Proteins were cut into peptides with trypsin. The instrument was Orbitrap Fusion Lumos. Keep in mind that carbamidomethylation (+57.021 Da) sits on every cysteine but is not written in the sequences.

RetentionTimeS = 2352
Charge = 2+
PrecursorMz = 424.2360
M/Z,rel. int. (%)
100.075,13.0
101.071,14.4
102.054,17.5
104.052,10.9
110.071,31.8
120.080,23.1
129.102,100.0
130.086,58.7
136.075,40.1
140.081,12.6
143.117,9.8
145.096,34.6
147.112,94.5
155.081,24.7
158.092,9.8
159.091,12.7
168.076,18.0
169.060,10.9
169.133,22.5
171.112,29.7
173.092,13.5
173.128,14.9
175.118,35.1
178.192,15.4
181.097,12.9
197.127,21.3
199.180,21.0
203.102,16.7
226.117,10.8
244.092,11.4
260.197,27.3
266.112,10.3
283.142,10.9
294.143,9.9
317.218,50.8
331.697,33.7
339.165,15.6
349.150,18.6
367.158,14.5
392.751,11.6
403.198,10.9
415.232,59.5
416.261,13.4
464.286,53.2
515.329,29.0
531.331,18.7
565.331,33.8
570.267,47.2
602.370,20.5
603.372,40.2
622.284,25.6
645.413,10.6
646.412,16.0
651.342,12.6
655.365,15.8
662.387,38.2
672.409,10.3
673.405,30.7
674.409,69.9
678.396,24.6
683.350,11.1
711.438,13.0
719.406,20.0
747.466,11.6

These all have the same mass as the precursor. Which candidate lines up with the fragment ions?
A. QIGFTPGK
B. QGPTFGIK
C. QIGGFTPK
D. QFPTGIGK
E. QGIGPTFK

Candidate B, QGPTFGIK. Looking at matched b and y ions, we get 2 for A, 9 for B, 2 for C, 3 for D and 4 for E.

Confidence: near certain, 99%
Peak labels: a1 (101.071), immonium F (120.080), y1-H2O (129.102), y1-NH3 (130.086), y1 (147.112), a2 (158.092), b2-H2O (168.076), b2-NH3 (169.060), y2 (260.197), b3-NH3 (266.112), b3 (283.142), y3 (317.218), y6²⁺ (331.697), b4-NH3 (367.158), internal-GPTF (403.198), precursor-H2O²⁺ (415.232), y4 (464.286), y5 (565.331), b6-H2O (570.267), y6 (662.387), b7-H2O (683.350), y7 (719.406)